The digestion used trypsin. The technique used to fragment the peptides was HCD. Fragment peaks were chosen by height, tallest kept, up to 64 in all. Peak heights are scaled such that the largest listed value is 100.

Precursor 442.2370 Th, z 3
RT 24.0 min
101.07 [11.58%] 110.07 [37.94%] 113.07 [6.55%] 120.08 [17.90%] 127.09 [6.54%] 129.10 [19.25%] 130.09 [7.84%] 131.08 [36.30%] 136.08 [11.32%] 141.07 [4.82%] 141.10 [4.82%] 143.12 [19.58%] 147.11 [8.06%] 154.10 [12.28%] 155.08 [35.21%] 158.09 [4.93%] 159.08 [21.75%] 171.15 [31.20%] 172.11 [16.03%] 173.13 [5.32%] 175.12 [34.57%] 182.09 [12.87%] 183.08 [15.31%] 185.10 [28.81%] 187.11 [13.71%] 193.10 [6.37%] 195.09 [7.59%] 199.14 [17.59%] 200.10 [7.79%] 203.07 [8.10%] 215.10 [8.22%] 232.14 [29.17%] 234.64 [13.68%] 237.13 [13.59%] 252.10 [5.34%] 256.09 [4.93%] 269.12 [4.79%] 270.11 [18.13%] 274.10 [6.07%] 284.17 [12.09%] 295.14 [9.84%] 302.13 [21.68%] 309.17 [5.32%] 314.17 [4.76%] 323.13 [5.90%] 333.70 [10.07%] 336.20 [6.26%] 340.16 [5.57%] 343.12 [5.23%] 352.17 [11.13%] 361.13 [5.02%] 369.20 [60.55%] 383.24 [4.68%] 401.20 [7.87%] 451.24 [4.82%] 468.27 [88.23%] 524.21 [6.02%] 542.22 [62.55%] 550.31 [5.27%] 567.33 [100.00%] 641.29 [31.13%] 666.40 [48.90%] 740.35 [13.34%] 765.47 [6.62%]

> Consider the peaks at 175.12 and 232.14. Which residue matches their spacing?
The gap equals 57.02 and corresponds to glycine (G), which has a residue mass of 57.02.

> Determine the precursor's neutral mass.
Neutral mass = 3 × (m/z − 1.00728) = 1323.689 Da.

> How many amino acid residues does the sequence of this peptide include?
The peptide is 13 residues long.

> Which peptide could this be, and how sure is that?
QASASDVVVVHGR, probability 99%

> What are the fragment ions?
101.07: a1, 110.07: imm(H), 131.08: internal AS-CO, 141.07: internal AS-H2O, 158.09: y1-NH3, 159.08: internal AS, 171.15: internal VV-CO, 172.11: a2, 175.12: y1, 182.09: b2-H2O, 183.08: b2-NH3, 185.10: y3++, 187.11: internal DV-CO, 195.09: internal HG, 199.14: internal VV, 200.10: b2, 203.07: internal SD, 215.10: internal DV, 232.14: y2, 234.64: y4++, 237.13: internal VH, 256.09: internal ASD-H2O, 269.12: b3-H2O, 270.11: b3-NH3, 274.10: internal ASD, 284.17: y5++, 302.13: internal SDV, 314.17: internal DVV, 333.70: y6++, 336.20: internal VVH, 340.16: b4-H2O, 352.17: y3-NH3, 361.13: internal SASD, 369.20: y3, 383.24: y7++, 401.20: internal SDVV, 451.24: y4-NH3, 468.27: y4, 542.22: b6-H2O, 550.31: y5-NH3, 567.33: y5, 641.29: b7-H2O, 666.40: y6, 740.35: b8-H2O, 765.47: y7